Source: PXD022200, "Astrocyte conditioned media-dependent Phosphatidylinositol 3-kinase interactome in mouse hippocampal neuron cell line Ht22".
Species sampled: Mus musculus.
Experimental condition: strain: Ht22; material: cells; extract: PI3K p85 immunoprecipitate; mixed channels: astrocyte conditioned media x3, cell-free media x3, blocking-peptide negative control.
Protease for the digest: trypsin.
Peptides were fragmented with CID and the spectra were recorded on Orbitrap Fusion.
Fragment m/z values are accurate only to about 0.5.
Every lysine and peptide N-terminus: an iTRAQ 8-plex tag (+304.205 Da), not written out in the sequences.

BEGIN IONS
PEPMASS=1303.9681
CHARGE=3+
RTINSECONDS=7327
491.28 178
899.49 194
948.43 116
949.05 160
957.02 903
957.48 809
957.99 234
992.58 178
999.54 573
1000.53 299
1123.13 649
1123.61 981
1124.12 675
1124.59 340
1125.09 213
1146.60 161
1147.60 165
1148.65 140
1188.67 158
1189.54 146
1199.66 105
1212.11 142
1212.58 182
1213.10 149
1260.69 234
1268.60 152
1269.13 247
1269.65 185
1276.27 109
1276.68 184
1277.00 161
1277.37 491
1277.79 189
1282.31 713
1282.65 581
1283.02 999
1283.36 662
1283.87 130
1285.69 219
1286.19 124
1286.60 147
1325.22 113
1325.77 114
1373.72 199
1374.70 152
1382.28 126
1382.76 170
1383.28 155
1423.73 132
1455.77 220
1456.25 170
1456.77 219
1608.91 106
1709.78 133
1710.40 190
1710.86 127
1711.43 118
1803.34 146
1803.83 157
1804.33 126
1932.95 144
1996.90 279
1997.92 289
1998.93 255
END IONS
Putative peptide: ADNNFNKEQQN(deam)AFYEILNM(ox)PNLNEEQR selected as M+1
Confidence: 75%
Neutral mass: 3908.882 Da (M+1 peak)
Annotation: 491.28 (b2), 899.49 (b10 2+), 957.02 (b11 2+), 992.58 (b12 2+), 999.54 (y8), 1000.53 (y8 13C), 1146.60 (y9), 1147.60 (b14 2+), 1212.58 (b15 2+), 1260.69 (y10), 1269.13 (b16 2+), 1325.22 (b17 2+), 1373.72 (y11), 1374.70 (y11 13C), 1382.28 (b18 2+), 1455.77 (b19 2+), 1608.91 (b22-H2O 2+), 1709.78 (y25 2+), 1803.83 (b25 2+), 1996.90 (y16), 1997.92 (y16 13C)